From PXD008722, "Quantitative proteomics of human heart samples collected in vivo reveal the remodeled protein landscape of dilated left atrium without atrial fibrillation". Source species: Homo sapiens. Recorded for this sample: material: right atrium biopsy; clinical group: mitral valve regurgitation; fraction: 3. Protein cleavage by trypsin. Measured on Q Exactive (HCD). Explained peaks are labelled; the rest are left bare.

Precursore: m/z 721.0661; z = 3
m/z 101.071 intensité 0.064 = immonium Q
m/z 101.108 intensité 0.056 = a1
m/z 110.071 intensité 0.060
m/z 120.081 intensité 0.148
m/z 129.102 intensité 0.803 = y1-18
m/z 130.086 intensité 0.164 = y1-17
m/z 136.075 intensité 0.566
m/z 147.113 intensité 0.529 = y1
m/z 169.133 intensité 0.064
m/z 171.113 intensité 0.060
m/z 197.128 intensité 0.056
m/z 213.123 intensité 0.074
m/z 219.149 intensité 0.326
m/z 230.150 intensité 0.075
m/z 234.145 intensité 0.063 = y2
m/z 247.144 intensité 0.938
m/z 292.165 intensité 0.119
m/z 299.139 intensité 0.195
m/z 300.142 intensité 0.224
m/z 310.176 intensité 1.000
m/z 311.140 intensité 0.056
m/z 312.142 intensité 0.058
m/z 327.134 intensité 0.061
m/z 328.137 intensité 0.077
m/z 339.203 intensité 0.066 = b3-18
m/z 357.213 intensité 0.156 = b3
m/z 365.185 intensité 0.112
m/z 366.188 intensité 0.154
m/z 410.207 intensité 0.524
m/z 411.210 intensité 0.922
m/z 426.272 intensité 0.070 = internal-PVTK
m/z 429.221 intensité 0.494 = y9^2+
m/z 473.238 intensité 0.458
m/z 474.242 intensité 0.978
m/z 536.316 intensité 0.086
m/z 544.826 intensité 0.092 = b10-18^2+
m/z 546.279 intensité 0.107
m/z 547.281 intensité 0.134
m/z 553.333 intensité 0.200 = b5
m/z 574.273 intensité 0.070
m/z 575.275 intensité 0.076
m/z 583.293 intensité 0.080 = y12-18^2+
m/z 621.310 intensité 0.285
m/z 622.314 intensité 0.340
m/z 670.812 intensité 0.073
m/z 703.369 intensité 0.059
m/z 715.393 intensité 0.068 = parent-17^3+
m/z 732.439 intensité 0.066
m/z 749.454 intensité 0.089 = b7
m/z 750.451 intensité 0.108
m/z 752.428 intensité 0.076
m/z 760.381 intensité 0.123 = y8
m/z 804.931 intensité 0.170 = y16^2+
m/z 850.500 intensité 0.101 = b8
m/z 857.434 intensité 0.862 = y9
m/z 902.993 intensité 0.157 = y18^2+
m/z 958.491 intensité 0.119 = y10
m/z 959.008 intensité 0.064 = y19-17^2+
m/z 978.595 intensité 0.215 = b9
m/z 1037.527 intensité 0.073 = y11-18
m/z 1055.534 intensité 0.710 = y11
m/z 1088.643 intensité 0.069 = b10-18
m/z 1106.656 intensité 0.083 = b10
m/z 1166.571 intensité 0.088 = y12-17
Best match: KVEPVPVTKQPTPPSEAAASK (very strong)
Modified residues: none; Monoisotopic mass: 2160.1790 Da; Matched intensity: 40%; Organism: Homo sapiens